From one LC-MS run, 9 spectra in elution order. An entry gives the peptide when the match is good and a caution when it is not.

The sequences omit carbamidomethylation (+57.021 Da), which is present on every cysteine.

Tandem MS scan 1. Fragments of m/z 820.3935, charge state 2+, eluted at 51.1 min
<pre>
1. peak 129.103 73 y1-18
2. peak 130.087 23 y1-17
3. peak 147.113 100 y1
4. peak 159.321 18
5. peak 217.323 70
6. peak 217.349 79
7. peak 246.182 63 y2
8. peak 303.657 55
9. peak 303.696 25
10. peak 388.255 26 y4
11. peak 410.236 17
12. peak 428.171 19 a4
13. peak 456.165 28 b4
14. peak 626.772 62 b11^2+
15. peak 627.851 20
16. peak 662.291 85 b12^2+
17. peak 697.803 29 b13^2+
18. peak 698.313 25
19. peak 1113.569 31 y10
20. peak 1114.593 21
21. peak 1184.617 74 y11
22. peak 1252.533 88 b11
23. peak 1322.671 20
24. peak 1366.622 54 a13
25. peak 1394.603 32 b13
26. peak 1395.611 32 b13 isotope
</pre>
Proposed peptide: CSAHAAQILYDAAVK with a sodium ion in place of a proton (+21.982 Da); the site is not settled (confidence 40%); alternatively other (confidence 60%)

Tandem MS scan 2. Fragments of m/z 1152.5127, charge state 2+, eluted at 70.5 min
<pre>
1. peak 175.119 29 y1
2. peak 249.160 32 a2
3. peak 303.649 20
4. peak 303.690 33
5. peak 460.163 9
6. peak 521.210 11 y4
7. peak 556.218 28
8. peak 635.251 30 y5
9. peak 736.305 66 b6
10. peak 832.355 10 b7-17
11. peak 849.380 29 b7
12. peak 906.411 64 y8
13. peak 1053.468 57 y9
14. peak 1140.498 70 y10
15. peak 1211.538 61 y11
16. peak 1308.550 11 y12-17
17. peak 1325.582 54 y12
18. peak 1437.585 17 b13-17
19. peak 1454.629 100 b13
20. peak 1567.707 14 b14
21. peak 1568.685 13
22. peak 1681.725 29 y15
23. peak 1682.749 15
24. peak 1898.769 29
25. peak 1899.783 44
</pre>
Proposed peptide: IYQGCNIENASFGLTNCGER selected as M+1 (confidence 85%); alternatively IYQGCN[+0.9840]IENASFGLTNCGER (confidence 10%)
Either deamidation, or the instrument picked a heavier isotope.
Elemental formula: C95H147N29O34S2

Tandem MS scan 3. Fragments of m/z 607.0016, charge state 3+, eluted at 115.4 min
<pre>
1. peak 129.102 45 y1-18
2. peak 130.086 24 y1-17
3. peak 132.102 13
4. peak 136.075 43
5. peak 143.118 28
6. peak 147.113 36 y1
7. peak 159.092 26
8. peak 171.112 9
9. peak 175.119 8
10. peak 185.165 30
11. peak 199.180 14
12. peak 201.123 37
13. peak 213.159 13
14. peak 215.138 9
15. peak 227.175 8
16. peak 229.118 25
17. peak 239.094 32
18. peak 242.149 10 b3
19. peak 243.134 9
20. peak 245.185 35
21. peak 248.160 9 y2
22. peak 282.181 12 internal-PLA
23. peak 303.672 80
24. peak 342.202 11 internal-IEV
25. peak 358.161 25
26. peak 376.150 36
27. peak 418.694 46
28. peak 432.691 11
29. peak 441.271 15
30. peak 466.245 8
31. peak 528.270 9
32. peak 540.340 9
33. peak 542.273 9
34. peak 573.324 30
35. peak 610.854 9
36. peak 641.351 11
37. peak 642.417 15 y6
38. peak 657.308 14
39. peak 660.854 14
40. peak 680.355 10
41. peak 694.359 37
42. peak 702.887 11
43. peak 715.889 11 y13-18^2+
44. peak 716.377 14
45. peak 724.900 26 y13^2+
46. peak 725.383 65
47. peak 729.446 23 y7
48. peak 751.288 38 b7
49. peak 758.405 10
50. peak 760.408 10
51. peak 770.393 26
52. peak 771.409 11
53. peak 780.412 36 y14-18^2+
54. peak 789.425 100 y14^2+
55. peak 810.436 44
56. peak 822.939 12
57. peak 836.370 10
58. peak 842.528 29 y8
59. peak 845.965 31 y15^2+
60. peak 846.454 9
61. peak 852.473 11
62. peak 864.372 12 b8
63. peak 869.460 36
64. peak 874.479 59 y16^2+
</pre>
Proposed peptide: AGIEVENIIISPLALTK and a calcium ion in place of two protons (+37.947 Da), position not fixed by the fragments (confidence 90%)

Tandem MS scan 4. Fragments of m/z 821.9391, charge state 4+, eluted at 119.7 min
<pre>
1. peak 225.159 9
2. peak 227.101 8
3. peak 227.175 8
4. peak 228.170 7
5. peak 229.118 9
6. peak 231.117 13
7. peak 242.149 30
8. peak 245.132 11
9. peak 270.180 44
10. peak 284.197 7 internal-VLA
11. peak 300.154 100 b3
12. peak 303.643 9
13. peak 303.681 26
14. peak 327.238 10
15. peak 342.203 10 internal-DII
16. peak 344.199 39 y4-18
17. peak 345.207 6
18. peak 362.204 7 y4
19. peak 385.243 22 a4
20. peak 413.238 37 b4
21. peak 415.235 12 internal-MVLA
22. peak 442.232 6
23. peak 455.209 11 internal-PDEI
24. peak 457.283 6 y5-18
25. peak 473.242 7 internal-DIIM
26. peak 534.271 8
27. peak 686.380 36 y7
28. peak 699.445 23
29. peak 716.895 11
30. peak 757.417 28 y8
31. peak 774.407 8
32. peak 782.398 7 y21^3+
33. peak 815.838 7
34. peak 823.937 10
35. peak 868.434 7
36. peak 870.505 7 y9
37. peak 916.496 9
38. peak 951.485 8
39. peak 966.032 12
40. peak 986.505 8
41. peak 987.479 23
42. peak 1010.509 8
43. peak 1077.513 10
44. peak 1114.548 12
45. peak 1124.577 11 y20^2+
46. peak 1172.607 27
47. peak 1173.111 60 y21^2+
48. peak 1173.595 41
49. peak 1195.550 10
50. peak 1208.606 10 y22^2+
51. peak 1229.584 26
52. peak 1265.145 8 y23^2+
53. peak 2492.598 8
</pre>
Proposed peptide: LADIIMVLAPDEIQ[+0.9840]KDIYKDEIAPNLSAGK (confidence 55%); alternatively LADIIMVLAPDEIQKDIYKDEIAPNLSAGK selected as M+1 (confidence 20%); alternatively other (confidence 25%)
Either deamidation, or the instrument picked a heavier isotope.

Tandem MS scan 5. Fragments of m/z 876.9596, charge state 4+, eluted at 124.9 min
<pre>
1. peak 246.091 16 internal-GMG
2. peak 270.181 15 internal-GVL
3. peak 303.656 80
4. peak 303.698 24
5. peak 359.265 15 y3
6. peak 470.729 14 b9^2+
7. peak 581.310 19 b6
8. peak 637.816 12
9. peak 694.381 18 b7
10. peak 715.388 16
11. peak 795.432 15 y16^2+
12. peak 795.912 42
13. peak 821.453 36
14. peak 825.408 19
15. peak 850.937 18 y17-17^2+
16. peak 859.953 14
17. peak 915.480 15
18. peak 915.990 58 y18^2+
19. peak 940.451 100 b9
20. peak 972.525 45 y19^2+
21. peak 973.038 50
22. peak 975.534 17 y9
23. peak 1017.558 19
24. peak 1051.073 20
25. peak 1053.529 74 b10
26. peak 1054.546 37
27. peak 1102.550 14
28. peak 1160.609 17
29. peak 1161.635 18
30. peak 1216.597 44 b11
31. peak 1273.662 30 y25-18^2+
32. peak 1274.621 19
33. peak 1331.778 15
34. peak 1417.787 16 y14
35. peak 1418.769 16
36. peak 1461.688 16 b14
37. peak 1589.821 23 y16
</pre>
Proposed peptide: TSVHGVLMDIYGMGVLIQGDSGIGKSETGLELVK selected as M+1 (confidence 90%)
Elemental formula: C153H255N39O50S2

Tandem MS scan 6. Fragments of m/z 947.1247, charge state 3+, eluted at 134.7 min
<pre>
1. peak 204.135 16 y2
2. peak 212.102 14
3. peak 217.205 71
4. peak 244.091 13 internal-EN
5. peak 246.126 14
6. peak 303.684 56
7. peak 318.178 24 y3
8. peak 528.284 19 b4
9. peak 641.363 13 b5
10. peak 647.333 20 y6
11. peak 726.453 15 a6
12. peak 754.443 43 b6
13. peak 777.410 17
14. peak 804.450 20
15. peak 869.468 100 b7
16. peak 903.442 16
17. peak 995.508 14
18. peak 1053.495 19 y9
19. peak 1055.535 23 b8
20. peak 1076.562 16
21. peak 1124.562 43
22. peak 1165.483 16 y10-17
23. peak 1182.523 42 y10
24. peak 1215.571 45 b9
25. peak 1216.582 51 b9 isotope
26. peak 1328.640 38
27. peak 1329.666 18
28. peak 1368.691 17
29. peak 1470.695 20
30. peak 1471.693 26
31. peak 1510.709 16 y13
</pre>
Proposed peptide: RLEELIDWCIQTVENEYSELNKG selected as M+1 (confidence 98%)
Elemental formula: C123H192N32O43S

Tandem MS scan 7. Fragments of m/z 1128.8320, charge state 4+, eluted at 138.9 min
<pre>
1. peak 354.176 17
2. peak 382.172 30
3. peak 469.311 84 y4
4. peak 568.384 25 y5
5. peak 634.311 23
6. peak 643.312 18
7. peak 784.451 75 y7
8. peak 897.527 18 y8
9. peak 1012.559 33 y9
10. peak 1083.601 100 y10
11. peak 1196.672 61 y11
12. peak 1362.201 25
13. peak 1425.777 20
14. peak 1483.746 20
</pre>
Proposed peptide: IIAGNGVFICNECVELSQEIIREELAEEVLADLSEVPKPK selected as M+1 (confidence 35%); alternatively IIAGN[+0.9840]GVFICNECVELSQEIIREELAEEVLADLSEVPKPK (confidence 15%); alternatively other (confidence 50%)
Either deamidation, or the instrument picked a heavier isotope.

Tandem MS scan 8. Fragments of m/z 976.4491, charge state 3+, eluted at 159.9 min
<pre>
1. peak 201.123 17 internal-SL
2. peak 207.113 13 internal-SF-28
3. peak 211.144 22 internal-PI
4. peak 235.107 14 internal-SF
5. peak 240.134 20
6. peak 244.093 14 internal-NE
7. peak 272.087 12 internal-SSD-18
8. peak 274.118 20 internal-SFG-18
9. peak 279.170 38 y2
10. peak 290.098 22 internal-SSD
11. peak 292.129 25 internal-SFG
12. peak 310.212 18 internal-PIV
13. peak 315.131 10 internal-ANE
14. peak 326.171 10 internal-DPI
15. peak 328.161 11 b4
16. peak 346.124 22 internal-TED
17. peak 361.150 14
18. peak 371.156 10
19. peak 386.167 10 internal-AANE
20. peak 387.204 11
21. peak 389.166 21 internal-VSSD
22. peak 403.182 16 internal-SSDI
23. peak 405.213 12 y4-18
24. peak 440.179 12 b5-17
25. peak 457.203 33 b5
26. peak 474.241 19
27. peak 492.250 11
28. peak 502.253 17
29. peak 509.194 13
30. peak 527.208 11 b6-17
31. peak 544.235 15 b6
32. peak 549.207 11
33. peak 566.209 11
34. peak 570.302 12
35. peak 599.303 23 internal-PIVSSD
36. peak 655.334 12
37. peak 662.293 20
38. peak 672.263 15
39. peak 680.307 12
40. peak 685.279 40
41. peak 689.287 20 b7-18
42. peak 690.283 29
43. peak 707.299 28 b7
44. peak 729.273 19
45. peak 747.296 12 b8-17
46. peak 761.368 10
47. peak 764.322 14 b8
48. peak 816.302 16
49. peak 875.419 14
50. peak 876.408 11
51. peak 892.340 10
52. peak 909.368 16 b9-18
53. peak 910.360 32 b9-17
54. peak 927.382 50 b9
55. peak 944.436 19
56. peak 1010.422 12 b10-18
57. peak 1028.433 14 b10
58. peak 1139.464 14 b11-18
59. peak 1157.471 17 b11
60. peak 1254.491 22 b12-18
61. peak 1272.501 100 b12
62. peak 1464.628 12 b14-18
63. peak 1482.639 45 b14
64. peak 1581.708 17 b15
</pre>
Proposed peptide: AAANESYGYTEDPIVSSDIVGMSFGSLF (confidence 99%)
Elemental formula: C130H191N29O46S

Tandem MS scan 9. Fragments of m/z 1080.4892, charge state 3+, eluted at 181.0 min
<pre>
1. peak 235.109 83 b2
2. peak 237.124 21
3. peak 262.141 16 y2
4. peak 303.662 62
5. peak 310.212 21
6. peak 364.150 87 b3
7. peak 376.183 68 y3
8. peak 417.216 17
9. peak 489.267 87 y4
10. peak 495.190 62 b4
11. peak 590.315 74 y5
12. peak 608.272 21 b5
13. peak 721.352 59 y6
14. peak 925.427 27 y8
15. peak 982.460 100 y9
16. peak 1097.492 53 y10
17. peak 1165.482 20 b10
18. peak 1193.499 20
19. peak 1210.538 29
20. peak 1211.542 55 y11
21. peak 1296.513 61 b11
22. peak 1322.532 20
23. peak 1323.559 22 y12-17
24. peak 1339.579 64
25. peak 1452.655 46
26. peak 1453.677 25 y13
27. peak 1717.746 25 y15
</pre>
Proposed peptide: SFEMLENDAQMILTYLENN[+0.9840]GGFMTLNDK (confidence 98%)
Elemental formula: C140H215N33O49S3

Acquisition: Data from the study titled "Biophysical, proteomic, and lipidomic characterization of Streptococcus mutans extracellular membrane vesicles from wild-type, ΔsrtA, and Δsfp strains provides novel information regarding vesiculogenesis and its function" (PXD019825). Derived from Streptococcus mutans serotype C. Cleaved with trypsin. Measured on Q Exactive HF.